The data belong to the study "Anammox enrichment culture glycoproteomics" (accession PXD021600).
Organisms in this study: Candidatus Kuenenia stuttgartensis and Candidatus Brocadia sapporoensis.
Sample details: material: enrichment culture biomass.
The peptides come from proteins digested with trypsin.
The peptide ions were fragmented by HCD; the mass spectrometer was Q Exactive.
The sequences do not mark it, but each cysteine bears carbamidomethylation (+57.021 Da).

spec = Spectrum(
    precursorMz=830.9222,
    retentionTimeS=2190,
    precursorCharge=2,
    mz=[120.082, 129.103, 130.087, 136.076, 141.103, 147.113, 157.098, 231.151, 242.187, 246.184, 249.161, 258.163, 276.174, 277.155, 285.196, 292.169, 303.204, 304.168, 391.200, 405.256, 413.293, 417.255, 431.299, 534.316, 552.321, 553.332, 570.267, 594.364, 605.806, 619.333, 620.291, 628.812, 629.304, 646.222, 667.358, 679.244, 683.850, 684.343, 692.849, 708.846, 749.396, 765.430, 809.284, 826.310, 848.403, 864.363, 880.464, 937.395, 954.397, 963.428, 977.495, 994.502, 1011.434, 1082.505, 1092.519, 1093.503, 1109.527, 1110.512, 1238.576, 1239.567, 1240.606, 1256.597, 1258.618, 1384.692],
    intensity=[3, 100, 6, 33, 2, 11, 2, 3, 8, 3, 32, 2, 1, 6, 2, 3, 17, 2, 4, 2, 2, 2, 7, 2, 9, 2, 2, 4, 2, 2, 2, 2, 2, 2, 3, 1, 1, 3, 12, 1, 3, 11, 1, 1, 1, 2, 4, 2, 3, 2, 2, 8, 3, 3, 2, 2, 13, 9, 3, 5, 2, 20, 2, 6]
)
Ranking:
#1 YLKFDNDGNYKGVK, probability 0.99
Modified residues: none
Calculated monoisotopic mass: 1659.8257 Da
Explained intensity: 84%
Cleavages seen: 12 of 13
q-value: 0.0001
Protein match: Hydrazine synthase subunit alpha (kuste2861, Q1Q0T2)
Protein positions: 623-636
Organism: Kuenenia stuttgartiensis
Stretches of unproven order: G8-N9
Fragment ions: y1+ 147.113 | y2+ 246.184 | y3+ 303.204 | y4+ 431.299 | y5+ 594.364 | y7+ 765.430 | y8+ 880.464 | y9+ 994.502 | y10+ 1109.527 | y11+ 1256.597 | y12+ 1384.692 | y12++ 692.849 | y13++ 749.396 | b2+ 277.155 | b3+ 405.256 | b4+ 552.321 | y1-H2O+ 129.103 | y1-NH3+ 130.087 | y3-H2O+ 285.196 | y11-H2O+ 1238.576 | y11-NH3+ 1239.567 | y11-NH3++ 620.291 | y12-H2O++ 683.850 | y12-NH3++ 684.343 | b4-H2O+ 534.316 | a2+ 249.161 | internal GV 157.098 | internal LK 242.187 | internal KF 276.174 | internal YK 292.169 | internal KFD 391.200 | imm. F 120.082 | imm. Y 136.076